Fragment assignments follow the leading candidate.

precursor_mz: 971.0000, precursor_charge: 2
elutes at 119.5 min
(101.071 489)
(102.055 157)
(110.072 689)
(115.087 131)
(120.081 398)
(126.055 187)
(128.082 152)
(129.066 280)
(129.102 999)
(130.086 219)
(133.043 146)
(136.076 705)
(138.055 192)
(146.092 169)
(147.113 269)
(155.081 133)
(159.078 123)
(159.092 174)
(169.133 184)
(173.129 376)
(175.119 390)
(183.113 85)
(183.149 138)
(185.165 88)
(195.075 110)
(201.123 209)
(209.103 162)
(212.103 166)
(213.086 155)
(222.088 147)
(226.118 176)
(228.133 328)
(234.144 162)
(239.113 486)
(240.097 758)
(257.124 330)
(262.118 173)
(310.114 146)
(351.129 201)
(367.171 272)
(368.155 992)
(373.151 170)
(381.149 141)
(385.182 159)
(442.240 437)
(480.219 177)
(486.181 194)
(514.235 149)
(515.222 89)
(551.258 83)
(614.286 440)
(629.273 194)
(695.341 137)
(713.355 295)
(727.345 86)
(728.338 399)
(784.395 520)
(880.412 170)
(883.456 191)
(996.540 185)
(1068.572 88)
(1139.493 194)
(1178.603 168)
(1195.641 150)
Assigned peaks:
147.113  y1 +K
234.144  y2 +S
442.240  y4 +HA
614.286  y6 +GD
713.355  y7 +V
784.395  y8 +A
883.456  y9 +V
996.540  y10 +L
1195.641  y12 +QA
257.124  b2 +QQ
385.182  b3 +Q
129.102  y1-H2O
130.086  y1-NH3
695.341  y7-H2O
1178.603  y12-NH3
239.113  b2-H2O
240.097  b2-NH3
367.171  b3-H2O
368.155  b3-NH3
514.235  b4-H2O
515.222  b4-NH3
629.273  b5-NH3
727.345  b6-H2O
728.338  b6-NH3
101.071  a1
159.078  int(AS)
209.103  int(HA)
228.133  int(VQ)
262.118  int(FN)
310.114  int(GDH)
381.149  int(GDHA)
110.072  imm H
120.081  imm F
First choice: QQQFNVQALVAVGDHASK selected as M+1 (strong, 85%)
Modifications: none; Matched intensity: 64%; Cleavages seen: 11 of 17; Protein match: Aspartate--tRNA ligase, cytoplasmic (DARS1, P14868); Location: 82-99; Measured neutral mass: 1939.985 Da (M+1 peak)

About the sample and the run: The sample is from Homo sapiens. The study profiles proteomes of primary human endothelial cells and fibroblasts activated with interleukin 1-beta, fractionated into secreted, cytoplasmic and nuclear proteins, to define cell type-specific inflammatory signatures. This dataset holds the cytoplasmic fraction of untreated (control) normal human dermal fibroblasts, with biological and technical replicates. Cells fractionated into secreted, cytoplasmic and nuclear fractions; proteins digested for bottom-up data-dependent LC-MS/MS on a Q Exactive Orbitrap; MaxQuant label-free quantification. Experimental condition: material: primary fibroblasts; treatment: untreated control; extract: cytoplasmic fraction; method: LC-MS/MS data-dependent, Q Exactive, label-free. Cleaved with trypsin. Ion dissociation was performed by HCD.